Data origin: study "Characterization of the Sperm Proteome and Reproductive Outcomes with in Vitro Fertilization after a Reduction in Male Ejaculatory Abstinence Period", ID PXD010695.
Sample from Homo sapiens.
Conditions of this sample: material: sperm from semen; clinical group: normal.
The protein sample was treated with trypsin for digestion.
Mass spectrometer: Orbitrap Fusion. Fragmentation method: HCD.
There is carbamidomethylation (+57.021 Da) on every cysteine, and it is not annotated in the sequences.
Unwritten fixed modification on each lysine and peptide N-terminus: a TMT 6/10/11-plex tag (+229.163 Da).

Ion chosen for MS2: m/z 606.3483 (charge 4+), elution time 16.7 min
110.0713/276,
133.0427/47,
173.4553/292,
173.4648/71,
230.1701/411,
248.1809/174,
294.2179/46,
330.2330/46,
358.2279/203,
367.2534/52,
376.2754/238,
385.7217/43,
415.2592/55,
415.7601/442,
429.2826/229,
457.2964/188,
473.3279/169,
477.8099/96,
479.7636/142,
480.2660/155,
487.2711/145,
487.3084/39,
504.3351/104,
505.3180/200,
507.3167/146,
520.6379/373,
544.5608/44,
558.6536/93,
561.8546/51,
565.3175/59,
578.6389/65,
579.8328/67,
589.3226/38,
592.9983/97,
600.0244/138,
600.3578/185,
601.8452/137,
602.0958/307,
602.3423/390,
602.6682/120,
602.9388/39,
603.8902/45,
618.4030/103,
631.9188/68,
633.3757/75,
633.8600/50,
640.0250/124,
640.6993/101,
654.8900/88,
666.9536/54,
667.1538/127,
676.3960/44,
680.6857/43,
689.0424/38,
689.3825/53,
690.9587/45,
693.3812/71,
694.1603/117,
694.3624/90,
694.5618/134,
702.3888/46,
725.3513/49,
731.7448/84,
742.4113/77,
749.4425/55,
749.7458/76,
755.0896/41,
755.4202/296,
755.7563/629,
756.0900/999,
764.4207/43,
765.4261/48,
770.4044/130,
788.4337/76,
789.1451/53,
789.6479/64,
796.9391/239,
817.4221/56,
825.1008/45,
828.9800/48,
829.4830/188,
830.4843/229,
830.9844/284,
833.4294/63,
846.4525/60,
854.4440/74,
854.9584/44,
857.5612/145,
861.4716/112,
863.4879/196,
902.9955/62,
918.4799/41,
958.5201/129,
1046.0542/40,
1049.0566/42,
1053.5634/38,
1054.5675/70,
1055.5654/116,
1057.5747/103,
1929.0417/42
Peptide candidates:
* KQDQEKDNMIEK | 99%
Elemental formula: C93[13C]16H184N22[15N]4O32S
Precursor mass error: -2.8 ppm
Share of listed intensity explained: 28%
Bond coverage: 7 of 11
Peak labels: 376.28 y1 | 505.32 y2 | 618.40 y3 | 749.44 y4 | 863.49 y5 | 796.94 y9++ | 918.48 y11++ | 294.22 b1++ | 415.76 b3++ | 520.64 b7+++ | 558.65 b8+++ | 903.00 b9++ | 640.03 b10+++ | 487.31 y2-H2O | 846.45 y5-NH3 | 601.85 precursor-H2O++++ | 602.10 precursor-NH3++++ | 230.17 tag ion | 602.34 precursor-NH3++++ isotope
Probably mixed in: GKVNPPAADMK [z=3] - 507.32 y2 | 693.38 y4 | 764.42 y5 | 857.56 b4 | 861.47 y6 | 958.52 y7